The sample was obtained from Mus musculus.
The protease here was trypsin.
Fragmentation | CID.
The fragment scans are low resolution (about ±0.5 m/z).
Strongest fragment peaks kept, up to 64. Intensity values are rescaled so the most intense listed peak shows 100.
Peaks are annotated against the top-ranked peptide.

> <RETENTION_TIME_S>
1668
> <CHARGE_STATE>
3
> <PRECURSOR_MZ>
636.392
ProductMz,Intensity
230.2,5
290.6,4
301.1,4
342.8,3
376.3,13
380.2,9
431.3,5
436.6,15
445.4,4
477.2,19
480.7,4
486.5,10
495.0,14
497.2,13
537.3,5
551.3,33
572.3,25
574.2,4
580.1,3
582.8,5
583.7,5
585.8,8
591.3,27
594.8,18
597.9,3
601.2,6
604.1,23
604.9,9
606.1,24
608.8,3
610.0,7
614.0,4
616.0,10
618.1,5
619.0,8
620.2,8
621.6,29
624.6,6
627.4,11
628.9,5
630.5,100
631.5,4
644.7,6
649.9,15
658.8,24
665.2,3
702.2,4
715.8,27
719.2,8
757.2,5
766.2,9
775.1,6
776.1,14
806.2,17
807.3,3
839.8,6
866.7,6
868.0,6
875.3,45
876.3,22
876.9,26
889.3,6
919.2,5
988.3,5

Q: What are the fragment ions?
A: 376.3 is y1 | 445.4 is b6(2+) | 477.2 is y2 | 495.0 is b7(2+) | 551.3 is b8(2+) | 585.8 is b9-H2O(2+) | 591.3 is y3 | 594.8 is b9(2+) | 616.0 is y9(2+) | 630.5 is precursor-H2O(3+) | 649.9 is b10-H2O(2+) | 658.8 is b10(2+) | 715.8 is b11(2+) | 719.2 is y4 | 766.2 is b12(2+) | 806.2 is y5 | 807.3 is y5+i

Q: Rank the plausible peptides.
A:
* [+229.1629]-GHRPVLVLSQNTK[+229.1629], probability 0.99

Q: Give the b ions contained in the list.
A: b6, b7, b8, b9, b10, b11 and b12.

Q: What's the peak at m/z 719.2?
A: m/z 719.2 represents y4, namely the last 4 residues (QNTK), charge 1+.

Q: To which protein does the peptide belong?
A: T-complex protein 1 subunit gamma (Cct3, P80318), residues 3 to 15; number of other genes with the same peptide: 1.